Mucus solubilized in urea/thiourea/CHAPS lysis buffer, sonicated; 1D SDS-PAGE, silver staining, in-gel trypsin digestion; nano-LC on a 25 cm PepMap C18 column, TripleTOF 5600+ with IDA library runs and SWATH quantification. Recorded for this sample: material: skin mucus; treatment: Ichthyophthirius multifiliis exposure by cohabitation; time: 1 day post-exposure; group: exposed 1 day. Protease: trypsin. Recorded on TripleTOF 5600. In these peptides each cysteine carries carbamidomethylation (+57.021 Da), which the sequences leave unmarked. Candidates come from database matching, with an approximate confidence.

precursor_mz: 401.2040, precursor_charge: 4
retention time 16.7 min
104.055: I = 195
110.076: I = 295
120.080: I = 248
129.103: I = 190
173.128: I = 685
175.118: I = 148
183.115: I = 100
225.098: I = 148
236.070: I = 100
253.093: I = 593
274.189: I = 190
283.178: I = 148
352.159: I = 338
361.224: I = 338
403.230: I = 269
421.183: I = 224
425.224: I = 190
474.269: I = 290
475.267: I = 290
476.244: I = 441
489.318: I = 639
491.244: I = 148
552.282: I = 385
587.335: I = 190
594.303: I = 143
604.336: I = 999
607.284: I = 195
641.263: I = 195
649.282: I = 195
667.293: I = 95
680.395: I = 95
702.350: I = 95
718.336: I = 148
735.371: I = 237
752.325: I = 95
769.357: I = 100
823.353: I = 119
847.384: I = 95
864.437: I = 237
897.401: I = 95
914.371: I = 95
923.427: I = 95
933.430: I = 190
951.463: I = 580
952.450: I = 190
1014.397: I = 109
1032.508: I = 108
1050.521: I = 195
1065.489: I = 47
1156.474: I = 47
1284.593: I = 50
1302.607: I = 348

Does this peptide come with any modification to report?
No, none to report.

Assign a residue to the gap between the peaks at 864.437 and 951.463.
They sit 87.026 apart, and that matches serine (S) (residue mass 87.032).

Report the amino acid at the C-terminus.
It is lysine (K).

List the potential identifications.
VTVDHVSEMDSVRK (0.99)

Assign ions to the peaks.
104.055 -> imm M, 129.103 -> y1-H2O, 173.128 -> a2, 183.115 -> b2-H2O, 225.098 -> int(DH-CO), 253.093 -> int(DH), 476.244 -> y8^2+, 489.318 -> y4, 552.282 -> b5, 594.303 -> y10^2+, 604.336 -> y5, 735.371 -> y6, 847.384 -> y7-NH3, 864.437 -> y7, 933.430 -> y8-H2O, 951.463 -> y8, 1032.508 -> y9-H2O, 1050.521 -> y9, 1284.593 -> y11-H2O, 1302.607 -> y11

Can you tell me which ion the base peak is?
The signal at m/z 604.336 corresponds to y5, namely the last 5 residues (DSVRK), charge 1+.